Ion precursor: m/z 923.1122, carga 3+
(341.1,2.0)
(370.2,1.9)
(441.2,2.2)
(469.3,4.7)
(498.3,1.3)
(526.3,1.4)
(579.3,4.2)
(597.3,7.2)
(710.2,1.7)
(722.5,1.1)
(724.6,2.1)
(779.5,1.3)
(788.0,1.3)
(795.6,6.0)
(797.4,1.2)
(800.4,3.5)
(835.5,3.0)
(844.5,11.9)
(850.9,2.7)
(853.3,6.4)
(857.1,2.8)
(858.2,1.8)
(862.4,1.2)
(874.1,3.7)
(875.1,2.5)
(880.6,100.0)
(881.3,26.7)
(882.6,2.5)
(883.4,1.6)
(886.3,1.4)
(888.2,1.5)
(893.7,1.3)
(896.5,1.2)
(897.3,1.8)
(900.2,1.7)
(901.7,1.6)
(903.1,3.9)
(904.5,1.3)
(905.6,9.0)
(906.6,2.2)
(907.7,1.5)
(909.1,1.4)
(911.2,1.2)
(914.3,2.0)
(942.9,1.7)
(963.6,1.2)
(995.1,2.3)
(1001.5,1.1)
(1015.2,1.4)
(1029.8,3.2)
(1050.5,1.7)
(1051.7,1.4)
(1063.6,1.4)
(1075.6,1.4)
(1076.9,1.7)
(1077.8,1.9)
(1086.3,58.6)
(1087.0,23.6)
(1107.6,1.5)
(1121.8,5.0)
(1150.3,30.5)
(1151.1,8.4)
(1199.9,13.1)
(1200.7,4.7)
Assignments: -
Rank 1: none found

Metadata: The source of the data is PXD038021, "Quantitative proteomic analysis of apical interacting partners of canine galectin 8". The analysed material came from Canis lupus familiaris. Conditions of this sample: treatment: GST-galectin 8 pull-down; extract: apical biotinylation and two-step affinity purification. Digestion: trypsin. Measured on LTQ Orbitrap Elite (CID). Fragments were measured at unit resolution, so match them within 0.5 m/z.